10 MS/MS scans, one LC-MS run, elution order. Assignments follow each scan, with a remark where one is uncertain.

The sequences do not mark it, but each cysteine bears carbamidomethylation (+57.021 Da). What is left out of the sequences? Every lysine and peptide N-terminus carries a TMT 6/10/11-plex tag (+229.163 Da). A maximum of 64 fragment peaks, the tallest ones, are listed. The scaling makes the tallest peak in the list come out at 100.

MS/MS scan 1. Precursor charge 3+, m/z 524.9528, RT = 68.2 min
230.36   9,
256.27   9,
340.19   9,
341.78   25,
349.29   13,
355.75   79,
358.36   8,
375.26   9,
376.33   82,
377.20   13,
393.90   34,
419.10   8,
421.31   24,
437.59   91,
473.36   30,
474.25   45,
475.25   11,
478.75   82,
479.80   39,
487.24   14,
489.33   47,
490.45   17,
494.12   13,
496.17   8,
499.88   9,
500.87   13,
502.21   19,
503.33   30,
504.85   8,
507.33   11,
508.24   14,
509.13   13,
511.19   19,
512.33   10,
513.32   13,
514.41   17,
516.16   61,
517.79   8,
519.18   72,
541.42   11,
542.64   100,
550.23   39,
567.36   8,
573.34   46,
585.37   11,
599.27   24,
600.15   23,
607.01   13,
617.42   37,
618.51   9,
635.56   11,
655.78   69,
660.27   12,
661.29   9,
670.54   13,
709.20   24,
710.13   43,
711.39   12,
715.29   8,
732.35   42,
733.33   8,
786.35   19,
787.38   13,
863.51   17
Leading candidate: DEVHMN[+0.9840]QIK (0.98)
Explained intensity: 49%
Bond coverage: 7 of 8
Peak identities: y1 at 376.33; y2 at 489.33; y3 at 617.42; y4 at 732.35; y5 at 863.51; y6^2 at 500.87; y7^2 at 550.23; b2 at 474.25; b3 at 573.34; b4^2 at 355.75; b5^2 at 421.31; b6^2 at 478.75; b7^2 at 542.64; b8^2 at 599.27; prec-H2O^3 at 519.18; y1 iso1 at 377.20; b2 iso1 at 475.25; y2 iso1 at 490.45; y3 iso1 at 618.51; y4 iso1 at 733.33

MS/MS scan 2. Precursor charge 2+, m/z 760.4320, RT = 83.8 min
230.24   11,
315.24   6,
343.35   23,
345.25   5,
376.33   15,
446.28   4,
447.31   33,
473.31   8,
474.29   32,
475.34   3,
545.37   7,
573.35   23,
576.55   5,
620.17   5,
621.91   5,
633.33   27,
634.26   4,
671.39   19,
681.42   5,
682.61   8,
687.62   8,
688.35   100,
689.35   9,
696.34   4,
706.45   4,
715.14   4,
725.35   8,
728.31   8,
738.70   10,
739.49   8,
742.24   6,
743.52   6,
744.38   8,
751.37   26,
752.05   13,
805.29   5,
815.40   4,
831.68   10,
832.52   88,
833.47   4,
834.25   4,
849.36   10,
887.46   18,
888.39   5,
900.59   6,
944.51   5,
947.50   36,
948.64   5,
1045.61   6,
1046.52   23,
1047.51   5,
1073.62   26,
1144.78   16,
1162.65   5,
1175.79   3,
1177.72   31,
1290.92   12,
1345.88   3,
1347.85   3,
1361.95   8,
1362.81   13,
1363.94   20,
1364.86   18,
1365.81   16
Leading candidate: LMVDAQGQ[+0.9840]AK (0.99)
Explained intensity: 68%
Bond coverage: 8 of 9
Peak identities: y1 at 376.33; y2 at 447.31; y4 at 633.33; y6 at 832.52; y7 at 947.50; y8 at 1046.52; y9 at 1177.72; b1 at 343.35; b2 at 474.29; b3 at 573.35; b4 at 688.35; b6 at 887.46; b7 at 944.51; b8 at 1073.62; y5-H2O at 743.52; y5-NH3 at 744.38; y6-NH3 at 815.40; b4-NH3 at 671.39; a1 at 315.24; a2 at 446.28; a3 at 545.37; a8 at 1045.61; prec-H2O^2 at 751.37; b2 iso1 at 475.34; y4 iso1 at 634.26; b4 iso1 at 689.35; y6 iso1 at 833.47; b6 iso1 at 888.39; y7 iso1 at 948.64; y8 iso1 at 1047.51

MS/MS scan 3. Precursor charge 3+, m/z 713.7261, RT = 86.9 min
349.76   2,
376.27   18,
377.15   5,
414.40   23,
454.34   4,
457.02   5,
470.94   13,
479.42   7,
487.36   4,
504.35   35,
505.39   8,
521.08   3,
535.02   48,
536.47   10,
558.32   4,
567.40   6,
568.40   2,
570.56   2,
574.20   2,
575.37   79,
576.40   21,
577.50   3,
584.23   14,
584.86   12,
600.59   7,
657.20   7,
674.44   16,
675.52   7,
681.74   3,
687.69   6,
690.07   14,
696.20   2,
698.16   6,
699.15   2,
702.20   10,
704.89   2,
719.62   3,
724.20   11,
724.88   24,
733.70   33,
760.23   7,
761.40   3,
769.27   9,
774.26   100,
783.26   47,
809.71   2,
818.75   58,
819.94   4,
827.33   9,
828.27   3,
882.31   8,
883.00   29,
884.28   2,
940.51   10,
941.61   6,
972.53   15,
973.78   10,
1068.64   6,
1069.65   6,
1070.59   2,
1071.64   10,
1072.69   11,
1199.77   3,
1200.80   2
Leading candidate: SHIMEIQVN[-17.0265]GGSVAQK (0.70)
Peak identities: y1 at 376.27; y2 at 504.35; y3 at 575.37; y4 at 674.44; y8 at 972.53; y9 at 1071.64; y9^2 at 536.47; y10 at 1199.77; b2 at 454.34; b3 at 567.40; b5 at 827.33; b5^2 at 414.40; b6 at 940.51; b6^2 at 470.94; b7 at 1068.64; b7^2 at 535.02; b8^2 at 584.23; b11^2 at 690.07; b12^2 at 733.70; b13^2 at 783.26; b14^2 at 818.75; b15^2 at 882.31; y3-NH3 at 558.32; y1 iso1 at 377.15; y2 iso1 at 505.39; b3 iso1 at 568.40; y3 iso1 at 576.40; y4 iso1 at 675.52; b5 iso1 at 828.27; b6 iso1 at 941.61; y10 iso1 at 1200.80

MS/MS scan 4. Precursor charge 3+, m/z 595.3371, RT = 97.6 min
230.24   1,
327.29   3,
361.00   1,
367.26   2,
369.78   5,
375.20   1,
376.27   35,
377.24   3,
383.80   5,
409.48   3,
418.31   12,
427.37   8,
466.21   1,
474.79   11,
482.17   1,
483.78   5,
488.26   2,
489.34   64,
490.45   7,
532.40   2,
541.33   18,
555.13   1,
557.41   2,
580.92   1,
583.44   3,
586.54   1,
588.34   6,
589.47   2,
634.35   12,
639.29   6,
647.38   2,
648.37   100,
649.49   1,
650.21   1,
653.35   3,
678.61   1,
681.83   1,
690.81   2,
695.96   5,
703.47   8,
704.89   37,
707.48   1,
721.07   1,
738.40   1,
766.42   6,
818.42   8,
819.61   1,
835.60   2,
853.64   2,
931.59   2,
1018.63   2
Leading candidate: HN[+0.9840]GNISLDDVIK (0.95); HNGN[+0.9840]ISLDDVIK (0.05)
Explained intensity: 87%
Bond coverage: 9 of 11
Peak identities for the leading candidate: y1 at 376.27; y2 at 489.34; y3 at 588.34; y4 at 703.47; y5 at 818.42; y6 at 931.59; y7 at 1018.63; b1 at 367.26; b4 at 653.35; b4^2 at 327.29; b5 at 766.42; b5^2 at 383.80; b6^2 at 427.37; b7^2 at 483.78; b8^2 at 541.33; b10^2 at 648.37; b11^2 at 704.89; b6-H2O^2 at 418.31; b7-H2O^2 at 474.79; b10-H2O^2 at 639.29; b11-H2O^2 at 695.96; y1 iso1 at 377.24; y2 iso1 at 490.45; y3 iso1 at 589.47; y5 iso1 at 819.61

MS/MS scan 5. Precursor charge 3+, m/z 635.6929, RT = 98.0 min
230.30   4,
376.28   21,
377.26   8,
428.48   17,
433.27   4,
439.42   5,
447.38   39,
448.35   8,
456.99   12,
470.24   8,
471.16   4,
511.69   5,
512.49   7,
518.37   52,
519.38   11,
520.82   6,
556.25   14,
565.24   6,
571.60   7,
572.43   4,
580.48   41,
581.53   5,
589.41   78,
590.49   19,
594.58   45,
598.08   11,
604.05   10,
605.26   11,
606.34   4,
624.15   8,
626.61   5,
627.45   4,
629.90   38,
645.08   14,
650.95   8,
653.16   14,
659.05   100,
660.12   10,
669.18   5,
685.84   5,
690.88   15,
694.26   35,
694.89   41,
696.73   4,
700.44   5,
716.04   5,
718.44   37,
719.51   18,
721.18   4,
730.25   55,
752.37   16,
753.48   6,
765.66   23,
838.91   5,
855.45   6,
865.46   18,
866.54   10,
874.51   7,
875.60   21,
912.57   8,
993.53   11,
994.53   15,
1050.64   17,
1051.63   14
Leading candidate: FVEFIQGHQ[+0.9840]AAAK (0.99)
Explained intensity: 69%
Bond coverage: 10 of 12
Peak identities: y1 at 376.28; y2 at 447.38; y3 at 518.37; y4 at 589.41; y5 at 718.44; y6 at 855.45; y6^2 at 428.48; y7 at 912.57; y7^2 at 456.99; y8^2 at 520.82; y10^2 at 650.95; b3 at 605.26; b4 at 752.37; b5 at 865.46; b6 at 993.53; b7 at 1050.64; b8^2 at 594.58; b9^2 at 659.05; b10^2 at 694.26; b11^2 at 730.25; b12^2 at 765.66; y5-H2O at 700.44; prec-H2O^3 at 629.90; y3 iso1 at 519.38; y4 iso1 at 590.49; b3 iso1 at 606.34; y5 iso1 at 719.51; b4 iso1 at 753.48; b5 iso1 at 866.54; b7 iso1 at 1051.63

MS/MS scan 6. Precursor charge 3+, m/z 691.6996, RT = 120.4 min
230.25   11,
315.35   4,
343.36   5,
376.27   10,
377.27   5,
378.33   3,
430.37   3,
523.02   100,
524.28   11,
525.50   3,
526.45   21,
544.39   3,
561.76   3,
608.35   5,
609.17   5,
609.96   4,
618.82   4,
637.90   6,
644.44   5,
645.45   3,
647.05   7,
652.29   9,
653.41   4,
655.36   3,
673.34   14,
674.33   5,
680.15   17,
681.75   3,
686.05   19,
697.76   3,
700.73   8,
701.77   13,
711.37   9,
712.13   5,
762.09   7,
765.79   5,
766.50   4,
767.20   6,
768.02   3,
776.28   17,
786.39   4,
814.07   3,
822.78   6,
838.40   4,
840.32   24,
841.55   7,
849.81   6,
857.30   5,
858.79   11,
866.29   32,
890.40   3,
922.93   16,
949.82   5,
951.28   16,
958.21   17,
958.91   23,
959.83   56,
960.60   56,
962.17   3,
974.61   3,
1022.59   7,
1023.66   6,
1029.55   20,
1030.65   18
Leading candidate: ISNEIAGDALGEEFK with a sodium ion in place of a proton (+21.982 Da) (unlocalised) (0.90)
Peak identities: y1 at 376.27; y2 at 523.02; y3 at 652.29; y5 at 838.40; y6 at 951.28; y7 at 1022.59; y10^2 at 644.44; y11^2 at 700.73; y14^2 at 866.29; b1 at 343.36; b2 at 430.37; b3 at 544.39; b4 at 673.34; b5 at 786.39; b8^2 at 526.45; b9^2 at 561.76; b12^2 at 711.37; b13^2 at 776.28; b4-H2O at 655.36; b6-NH3 or b14-H2O^2 at 840.32; prec-H2O^3 at 686.05; y3 iso1 at 653.41; b4 iso1 at 674.33

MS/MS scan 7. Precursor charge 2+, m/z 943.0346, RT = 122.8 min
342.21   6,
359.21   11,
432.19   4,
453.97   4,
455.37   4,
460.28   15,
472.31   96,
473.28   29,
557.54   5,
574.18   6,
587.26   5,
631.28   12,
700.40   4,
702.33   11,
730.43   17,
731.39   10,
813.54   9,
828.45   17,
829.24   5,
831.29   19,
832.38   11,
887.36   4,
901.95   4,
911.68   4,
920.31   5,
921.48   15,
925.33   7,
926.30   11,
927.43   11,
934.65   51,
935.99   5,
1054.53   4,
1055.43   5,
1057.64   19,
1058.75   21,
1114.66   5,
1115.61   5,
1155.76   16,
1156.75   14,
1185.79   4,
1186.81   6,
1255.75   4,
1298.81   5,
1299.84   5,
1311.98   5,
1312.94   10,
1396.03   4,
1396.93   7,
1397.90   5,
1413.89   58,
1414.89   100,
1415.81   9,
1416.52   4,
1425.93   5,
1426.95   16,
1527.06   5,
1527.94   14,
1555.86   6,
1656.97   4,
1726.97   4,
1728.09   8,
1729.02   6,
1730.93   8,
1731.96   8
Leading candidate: TQ[+0.9840]NGVTIIGAIDLPSR (0.55); TQN[+0.9840]GVTIIGAIDLPSR (0.40)
Peak identities for the leading candidate: y3 at 359.21; y4 at 472.31; y5 at 587.26; y6 at 700.40; y8 at 828.45; y10 at 1054.53; y11 at 1155.76; y14 at 1425.93; b2 at 460.28; b3 at 574.18; b4 at 631.28; b5 at 730.43; b6 at 831.29; b8 at 1057.64; b9 at 1114.66; b10 at 1185.79; b11 at 1298.81; b12 at 1413.89; b13 at 1527.06; y3-NH3 at 342.21; y4-NH3 at 455.37; b6-H2O at 813.54; b7-NH3 at 927.43; a2 at 432.19; a5 at 702.33; y4 iso1 at 473.28; b5 iso1 at 731.39; b6 iso1 at 832.38

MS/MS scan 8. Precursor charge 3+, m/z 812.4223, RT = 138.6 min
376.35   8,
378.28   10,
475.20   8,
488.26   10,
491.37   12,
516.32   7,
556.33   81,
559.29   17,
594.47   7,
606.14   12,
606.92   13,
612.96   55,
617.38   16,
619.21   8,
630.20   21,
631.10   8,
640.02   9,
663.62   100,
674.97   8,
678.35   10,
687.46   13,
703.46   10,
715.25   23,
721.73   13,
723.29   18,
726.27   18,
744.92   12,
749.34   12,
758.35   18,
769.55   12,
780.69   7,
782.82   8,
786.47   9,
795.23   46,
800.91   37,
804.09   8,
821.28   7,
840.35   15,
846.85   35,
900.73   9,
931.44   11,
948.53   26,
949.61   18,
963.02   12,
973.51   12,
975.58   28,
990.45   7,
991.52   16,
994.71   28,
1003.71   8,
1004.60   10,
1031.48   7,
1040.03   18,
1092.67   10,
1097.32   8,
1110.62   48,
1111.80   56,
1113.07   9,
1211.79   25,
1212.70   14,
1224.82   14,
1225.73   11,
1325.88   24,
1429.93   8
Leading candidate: NELYAQYITPSTVLTW[+3.9949]M[+15.9949]R (0.35)
Peak identities: y5 at 726.27; y9 at 1110.62; y10 at 1211.79; b4 at 749.34; b6 at 948.53; b7 at 1111.80; b8 at 1224.82; b9 at 1325.88; b9^2 at 663.62; b6-NH3 at 931.44; b13-H2O^2 at 846.85; b8^2 or y4 at 612.96; b6 iso1 at 949.61; y10 iso1 at 1212.70; b8 iso1 at 1225.73

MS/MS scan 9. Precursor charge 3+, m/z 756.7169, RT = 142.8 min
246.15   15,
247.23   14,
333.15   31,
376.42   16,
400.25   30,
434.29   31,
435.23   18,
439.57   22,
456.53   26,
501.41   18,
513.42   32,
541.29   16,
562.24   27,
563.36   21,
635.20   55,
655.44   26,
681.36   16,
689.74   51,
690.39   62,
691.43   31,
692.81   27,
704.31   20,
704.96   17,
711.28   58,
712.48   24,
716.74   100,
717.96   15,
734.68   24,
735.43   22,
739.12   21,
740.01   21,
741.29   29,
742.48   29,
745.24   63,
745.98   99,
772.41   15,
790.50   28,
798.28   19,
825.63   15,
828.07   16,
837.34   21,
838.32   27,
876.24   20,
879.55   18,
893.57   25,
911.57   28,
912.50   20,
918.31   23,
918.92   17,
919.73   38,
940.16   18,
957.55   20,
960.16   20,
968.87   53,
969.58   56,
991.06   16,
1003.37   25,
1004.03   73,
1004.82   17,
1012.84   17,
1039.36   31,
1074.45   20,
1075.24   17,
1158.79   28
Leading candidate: DPVAEGLLDQ[+0.9840]YFQQTSAR (0.50)
Peak identities: y2 at 246.15; y3 at 333.15; y4 at 434.29; y5 at 562.24; y6 at 690.39; y7 at 837.34; b3 at 541.29; b5 at 741.29; b6 at 798.28; b7 at 911.57; b10^2 at 635.20; b11^2 at 716.74; b14^2 at 918.31; b15^2 at 968.87; b7-H2O at 893.57; a3 at 513.42; y6 iso1 at 691.43; b7 iso1 at 912.50

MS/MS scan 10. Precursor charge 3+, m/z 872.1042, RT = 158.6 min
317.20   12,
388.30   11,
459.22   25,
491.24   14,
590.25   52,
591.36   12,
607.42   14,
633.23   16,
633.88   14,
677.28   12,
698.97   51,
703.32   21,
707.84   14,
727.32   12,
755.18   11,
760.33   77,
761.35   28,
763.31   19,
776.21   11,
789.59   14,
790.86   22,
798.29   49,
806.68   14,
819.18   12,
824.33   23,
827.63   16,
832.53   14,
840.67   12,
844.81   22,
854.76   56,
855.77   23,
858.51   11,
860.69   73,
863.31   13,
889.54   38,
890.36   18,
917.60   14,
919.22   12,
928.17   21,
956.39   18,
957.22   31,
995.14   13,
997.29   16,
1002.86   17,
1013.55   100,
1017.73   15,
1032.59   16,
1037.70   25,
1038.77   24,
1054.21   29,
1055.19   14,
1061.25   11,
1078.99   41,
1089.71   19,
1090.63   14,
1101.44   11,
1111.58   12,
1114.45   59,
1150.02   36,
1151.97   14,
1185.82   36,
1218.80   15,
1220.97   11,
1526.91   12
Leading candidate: YGVGAFNVNNMESLQ[+0.9840]GIMAAAAR (0.99)
Explained intensity: 49%
Bond coverage: 14 of 22
Peak identities: y3 at 317.20; y4 at 388.30; y5 at 459.22; y6 at 590.25; y7 at 703.32; y8 at 760.33; y9 at 889.54; y11 at 1089.71; y15^2 at 789.59; y22^2 at 1111.58; b5 at 677.28; b6 at 824.33; b8 at 1037.70; b11^2 at 698.97; b12^2 at 763.31; b14^2 at 863.31; b15^2 at 928.17; b16^2 at 956.39; b18^2 at 1078.99; b19^2 at 1114.45; b20^2 at 1150.02; b22^2 at 1220.97; b14-H2O^2 at 854.76; y6 iso1 at 591.36; y8 iso1 at 761.35; y9 iso1 at 890.36; y11 iso1 at 1090.63

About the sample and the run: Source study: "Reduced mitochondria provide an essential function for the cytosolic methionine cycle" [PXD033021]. The sample analysed here came from Paratrimastix pyriformis. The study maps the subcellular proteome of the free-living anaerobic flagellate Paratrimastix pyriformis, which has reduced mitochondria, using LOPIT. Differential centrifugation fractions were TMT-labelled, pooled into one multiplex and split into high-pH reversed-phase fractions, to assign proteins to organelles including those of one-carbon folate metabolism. Experimental condition: material: cells; tmt channels: differential centrifugation subcellular fractions (LOPIT). The protein sample was treated with trypsin for digestion. For these measurements the instrument was Orbitrap Fusion and fragmentation was done by CID. Expect fragment mass errors of up to 0.5 m/z.